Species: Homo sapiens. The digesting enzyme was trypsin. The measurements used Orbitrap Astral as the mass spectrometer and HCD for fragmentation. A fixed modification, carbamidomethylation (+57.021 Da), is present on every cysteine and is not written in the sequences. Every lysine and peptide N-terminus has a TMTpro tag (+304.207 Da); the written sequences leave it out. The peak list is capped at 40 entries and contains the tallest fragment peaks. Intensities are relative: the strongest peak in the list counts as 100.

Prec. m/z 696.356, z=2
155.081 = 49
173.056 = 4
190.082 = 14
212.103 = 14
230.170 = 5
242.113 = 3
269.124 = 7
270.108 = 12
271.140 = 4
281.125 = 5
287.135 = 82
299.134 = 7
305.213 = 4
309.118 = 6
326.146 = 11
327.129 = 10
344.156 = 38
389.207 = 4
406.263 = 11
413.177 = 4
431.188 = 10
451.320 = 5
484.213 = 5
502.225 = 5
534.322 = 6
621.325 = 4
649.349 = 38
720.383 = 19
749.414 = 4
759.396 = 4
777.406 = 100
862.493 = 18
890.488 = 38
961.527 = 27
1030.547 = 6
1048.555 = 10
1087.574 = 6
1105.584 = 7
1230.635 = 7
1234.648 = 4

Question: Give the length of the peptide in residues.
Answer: The peptide has 12 residues.

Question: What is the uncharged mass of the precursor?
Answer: The neutral mass is 1390.697 Da, from (m/z − 1.00728) × 2.

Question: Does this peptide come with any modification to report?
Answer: No modification to report.

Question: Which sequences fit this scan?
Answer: TQDAGIASGPGN
Confidence in the match: very high
Also possible: nothing close

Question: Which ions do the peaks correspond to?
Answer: 190.082 (y2), 287.135 (y3), 344.156 (y4), 431.188 (y5), 502.225 (y6), 406.263 (b1), 534.322 (b2), 649.349 (b3), 720.383 (b4), 777.406 (b5), 890.488 (b6), 961.527 (b7), 1048.555 (b8), 1105.584 (b9), 173.056 (y2-NH3), 269.124 (y3-H2O), 270.108 (y3-NH3), 326.146 (y4-H2O), 327.129 (y4-NH3), 413.177 (y5-H2O), 484.213 (y6-H2O), 759.396 (b5-H2O), 1030.547 (b8-H2O), 1087.574 (b9-H2O), 749.414 (a5), 862.493 (a6), 155.081 (int(GP)), 212.103 (int(GPG)), 242.113 (int(SGP)), 299.134 (int(SGPG)), 305.213 (intact tag)

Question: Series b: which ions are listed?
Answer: b1, b2, b3, b4, b5, b6, b7, b8 and b9.

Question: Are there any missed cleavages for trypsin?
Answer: Zero.

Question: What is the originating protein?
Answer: Vesicle-associated membrane protein 5 (VAMP5, O95183), residues 105 to 116.

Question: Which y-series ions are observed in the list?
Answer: y2, y3, y4, y5 and y6.